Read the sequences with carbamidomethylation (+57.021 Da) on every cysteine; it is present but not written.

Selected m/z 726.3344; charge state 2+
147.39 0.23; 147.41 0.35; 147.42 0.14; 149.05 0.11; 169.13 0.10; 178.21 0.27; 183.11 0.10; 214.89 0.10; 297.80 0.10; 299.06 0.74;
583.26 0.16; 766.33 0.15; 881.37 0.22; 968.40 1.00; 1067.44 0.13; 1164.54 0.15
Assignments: 183.11: b2-H2O, 766.33: y8, 881.37: y9, 968.40: y10, 1067.44: y11
Likeliest peptide: VTSPVSN[+0.9840]GDGSSTSR
Conf.: 0.90
Runners-up: none
PTMs: deamidation on N7
Bond coverage: 4 of 14
Order taken from the database: V1-P4, G8-R15

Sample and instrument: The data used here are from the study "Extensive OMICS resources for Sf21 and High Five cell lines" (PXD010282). Species listed for the study: Spodoptera frugiperda and Trichoplusia ni. Experimental condition: strain: High Five; material: cells; extract: tryptic peptides, high pH reversed-phase prefractionated; method: MaxQuant Andromeda peak list, HCD FTMS. Proteolysis: trypsin. Fragment m/z values are singly charged equivalents where a charge could be assigned, and as recorded otherwise.